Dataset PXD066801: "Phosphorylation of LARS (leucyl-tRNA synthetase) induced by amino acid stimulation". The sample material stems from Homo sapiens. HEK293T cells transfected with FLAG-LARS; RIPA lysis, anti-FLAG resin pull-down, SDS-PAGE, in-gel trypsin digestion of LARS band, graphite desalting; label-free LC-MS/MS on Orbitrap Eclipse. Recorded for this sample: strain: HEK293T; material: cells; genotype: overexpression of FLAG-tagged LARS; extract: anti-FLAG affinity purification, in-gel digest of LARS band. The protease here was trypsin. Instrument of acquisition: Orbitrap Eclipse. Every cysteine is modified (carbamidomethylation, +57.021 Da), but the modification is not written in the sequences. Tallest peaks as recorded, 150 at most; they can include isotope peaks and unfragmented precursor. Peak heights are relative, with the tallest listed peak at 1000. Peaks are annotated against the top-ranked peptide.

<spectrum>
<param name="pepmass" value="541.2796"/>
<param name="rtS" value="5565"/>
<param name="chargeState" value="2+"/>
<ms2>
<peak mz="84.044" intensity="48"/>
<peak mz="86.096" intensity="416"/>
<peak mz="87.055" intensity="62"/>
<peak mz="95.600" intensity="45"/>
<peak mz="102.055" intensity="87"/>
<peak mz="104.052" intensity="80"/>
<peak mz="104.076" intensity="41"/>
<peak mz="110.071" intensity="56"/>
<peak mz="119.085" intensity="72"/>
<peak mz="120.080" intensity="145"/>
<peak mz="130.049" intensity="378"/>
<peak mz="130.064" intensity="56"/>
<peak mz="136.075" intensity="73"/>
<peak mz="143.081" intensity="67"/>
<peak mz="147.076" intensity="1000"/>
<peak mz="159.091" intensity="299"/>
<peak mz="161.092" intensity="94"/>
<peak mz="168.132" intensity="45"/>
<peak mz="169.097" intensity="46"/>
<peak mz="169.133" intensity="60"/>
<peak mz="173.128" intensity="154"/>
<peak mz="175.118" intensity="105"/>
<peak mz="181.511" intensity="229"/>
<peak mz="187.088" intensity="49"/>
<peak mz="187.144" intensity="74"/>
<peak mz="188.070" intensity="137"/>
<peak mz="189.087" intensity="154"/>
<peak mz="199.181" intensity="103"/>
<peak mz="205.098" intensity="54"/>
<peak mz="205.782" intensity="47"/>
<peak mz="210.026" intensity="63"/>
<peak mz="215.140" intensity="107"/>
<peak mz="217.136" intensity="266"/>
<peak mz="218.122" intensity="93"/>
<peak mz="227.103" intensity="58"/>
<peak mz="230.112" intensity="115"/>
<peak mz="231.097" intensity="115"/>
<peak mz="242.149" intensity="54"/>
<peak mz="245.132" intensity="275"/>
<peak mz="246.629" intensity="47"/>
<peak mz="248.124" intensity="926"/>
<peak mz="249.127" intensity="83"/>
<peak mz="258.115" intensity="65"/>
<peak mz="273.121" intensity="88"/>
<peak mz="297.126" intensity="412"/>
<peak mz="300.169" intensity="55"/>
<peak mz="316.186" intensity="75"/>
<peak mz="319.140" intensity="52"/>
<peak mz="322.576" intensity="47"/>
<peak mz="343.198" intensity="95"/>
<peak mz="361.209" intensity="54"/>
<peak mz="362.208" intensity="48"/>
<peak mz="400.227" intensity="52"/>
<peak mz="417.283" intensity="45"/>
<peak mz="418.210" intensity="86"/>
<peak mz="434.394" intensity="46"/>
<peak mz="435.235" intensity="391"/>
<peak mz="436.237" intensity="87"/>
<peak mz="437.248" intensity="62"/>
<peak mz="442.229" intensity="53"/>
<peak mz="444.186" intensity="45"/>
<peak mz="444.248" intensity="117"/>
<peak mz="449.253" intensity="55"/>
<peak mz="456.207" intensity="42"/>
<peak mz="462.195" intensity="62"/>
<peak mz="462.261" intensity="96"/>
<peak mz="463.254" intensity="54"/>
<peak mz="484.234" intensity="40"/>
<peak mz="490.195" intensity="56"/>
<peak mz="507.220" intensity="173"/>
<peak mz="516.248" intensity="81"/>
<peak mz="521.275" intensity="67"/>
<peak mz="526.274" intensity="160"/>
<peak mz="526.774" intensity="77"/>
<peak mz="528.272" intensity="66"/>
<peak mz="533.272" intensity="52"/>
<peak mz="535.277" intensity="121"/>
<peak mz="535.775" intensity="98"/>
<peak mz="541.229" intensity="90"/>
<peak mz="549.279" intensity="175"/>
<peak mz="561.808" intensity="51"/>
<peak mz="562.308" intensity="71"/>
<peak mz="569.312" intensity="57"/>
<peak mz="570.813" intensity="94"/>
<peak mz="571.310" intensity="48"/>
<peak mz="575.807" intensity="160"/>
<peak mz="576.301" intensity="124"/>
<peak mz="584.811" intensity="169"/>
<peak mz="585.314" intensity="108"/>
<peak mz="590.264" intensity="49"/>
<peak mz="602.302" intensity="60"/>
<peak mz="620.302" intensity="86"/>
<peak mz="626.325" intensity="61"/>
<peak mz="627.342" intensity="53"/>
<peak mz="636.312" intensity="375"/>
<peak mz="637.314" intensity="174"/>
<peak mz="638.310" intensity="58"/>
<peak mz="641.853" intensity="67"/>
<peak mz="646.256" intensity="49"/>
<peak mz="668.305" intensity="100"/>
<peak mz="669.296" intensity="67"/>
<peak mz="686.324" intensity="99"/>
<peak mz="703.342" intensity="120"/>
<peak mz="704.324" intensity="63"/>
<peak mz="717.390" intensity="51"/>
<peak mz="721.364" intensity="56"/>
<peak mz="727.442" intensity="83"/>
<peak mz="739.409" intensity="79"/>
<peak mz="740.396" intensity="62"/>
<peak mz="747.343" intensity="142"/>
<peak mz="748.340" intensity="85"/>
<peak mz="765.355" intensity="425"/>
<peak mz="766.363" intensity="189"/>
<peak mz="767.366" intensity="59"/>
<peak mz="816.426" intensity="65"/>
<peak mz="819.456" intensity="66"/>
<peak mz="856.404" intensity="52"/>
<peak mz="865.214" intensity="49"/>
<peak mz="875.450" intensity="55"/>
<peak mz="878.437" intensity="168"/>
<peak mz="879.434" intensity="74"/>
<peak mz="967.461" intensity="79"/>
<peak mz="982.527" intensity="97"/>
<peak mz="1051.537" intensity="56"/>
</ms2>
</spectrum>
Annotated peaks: y1 (147.08), y2 (248.12), immonium L/I (86.10), y1-NH3 (130.05), b5 (507.22), b2 (189.09), immonium F (120.08), b7-H2O (703.34), y4-H2O (444.25), y2-NH3 (231.10), y2-H2O (230.11), y4 (462.26), y3-H2O (343.20), a2 (161.09), TGN internal (273.12), b6 (620.30), y2 M+1 (249.13), TLT internal (316.19), b8-H2O (816.43), b7-NH3 (704.32), immonium N (87.06), b6-H2O (602.30), b5-NH3 (490.20), y8-H2O (875.45), y3 (361.21), GNF internal (319.14), FLT internal (362.21), immonium Q-NH3 (84.04)
Match: STGNFLTLTQ
Confidence in the match: 99%
Modified residues: none; Molecular formula: C47H76N12O17; Theoretical neutral mass: 1080.5451 Da; Matched intensity: 34%; Backbone bonds with an ion: 6 of 9; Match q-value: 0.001; Protein match: Leucine--tRNA ligase, cytoplasmic (LARS1, Q9P2J5); Position in protein: 720-729; Measured neutral mass: 1080.545 Da; Order not fixed by the main ion series: S1-T2, G3-F5